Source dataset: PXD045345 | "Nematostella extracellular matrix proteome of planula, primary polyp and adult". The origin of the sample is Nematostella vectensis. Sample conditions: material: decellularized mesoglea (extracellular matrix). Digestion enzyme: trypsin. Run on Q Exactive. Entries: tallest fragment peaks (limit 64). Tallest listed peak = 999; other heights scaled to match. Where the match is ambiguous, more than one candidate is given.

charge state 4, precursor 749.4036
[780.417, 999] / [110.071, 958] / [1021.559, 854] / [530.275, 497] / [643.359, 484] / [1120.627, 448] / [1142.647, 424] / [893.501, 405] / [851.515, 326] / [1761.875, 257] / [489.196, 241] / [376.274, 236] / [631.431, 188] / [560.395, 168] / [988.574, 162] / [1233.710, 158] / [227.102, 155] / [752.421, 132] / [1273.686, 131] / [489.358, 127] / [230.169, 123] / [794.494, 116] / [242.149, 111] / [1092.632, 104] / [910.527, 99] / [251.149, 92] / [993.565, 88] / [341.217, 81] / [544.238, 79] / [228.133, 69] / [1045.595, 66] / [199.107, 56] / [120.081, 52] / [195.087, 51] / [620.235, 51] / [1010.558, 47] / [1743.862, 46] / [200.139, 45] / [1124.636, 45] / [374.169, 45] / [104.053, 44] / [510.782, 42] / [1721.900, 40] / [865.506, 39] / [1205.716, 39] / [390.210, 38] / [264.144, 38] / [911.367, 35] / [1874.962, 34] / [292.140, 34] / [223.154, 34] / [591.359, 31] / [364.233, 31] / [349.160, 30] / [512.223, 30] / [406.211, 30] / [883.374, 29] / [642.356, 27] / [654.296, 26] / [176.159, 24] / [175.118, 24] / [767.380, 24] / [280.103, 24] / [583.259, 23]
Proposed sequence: (+229.16)-ANDLHIQVIPEFDMPGHGYAAIK(+229.16) 99%
Molecular formula: C131[13C]8H214N32[15N]2O37S
Precursor error: +0.5 ppm
Protein: beta-N-acetylhexosaminidase (NEMVEDRAFT_v1g241973, A7S0E8)
Species: Nematostella vectensis
Precursor neutral mass: 2993.585 Da
Order not shown by the fragments: A1-D3, P10-D13
Annotated peaks:
[780.417, 999] = b5 / [110.071, 958] = imm(H) / [1021.559, 854] = b7 / [530.275, 497] = b3 / [643.359, 484] = b4 / [1120.627, 448] = b8 / [1142.647, 424] = y9 / [893.501, 405] = b6 / [851.515, 326] = y6 / [1761.875, 257] = y14 / [489.196, 241] = int(PEFD) / [376.274, 236] = y1 / [631.431, 188] = y4 / [560.395, 168] = y3 / [988.574, 162] = y7 / [1233.710, 158] = b9 / [227.102, 155] = int(PE) / [752.421, 132] = a5 / [1273.686, 131] = y10 / [489.358, 127] = y2 / [230.169, 123] = tag ion / [794.494, 116] = y5 / [242.149, 111] = int(IQ) / [1092.632, 104] = a8 / [910.527, 99] = none / [251.149, 92] = int(LH) / [993.565, 88] = a7 / [341.217, 81] = int(IQV) / [544.238, 79] = none / [228.133, 69] = int(QV) / [1045.595, 66] = y8 / [199.107, 56] = int(PE-CO) / [120.081, 52] = imm(F) / [195.087, 51] = int(GH) / [620.235, 51] = int(PEFDM) / [1010.558, 47] = none / [1743.862, 46] = y14-H2O / [200.139, 45] = int(QV-CO) / [1124.636, 45] = none / [374.169, 45] = int(PEF) / [104.053, 44] = imm(M) / [510.782, 42] = none / [1721.900, 40] = b13 / [865.506, 39] = a6 / [1205.716, 39] = a9 / [390.210, 38] = none / [264.144, 38] = none / [911.367, 35] = none / [1874.962, 34] = y15 / [292.140, 34] = int(PGH) / [223.154, 34] = int(LH-CO) / [591.359, 31] = none / [364.233, 31] = int(LHI) / [349.160, 30] = int(PGHG) / [512.223, 30] = int(PGHGY) / [406.211, 30] = none / [883.374, 29] = none / [642.356, 27] = none / [654.296, 26] = none / [176.159, 24] = none / [175.118, 24] = none / [767.380, 24] = none / [280.103, 24] = none / [583.259, 23] = int(PGHGYA)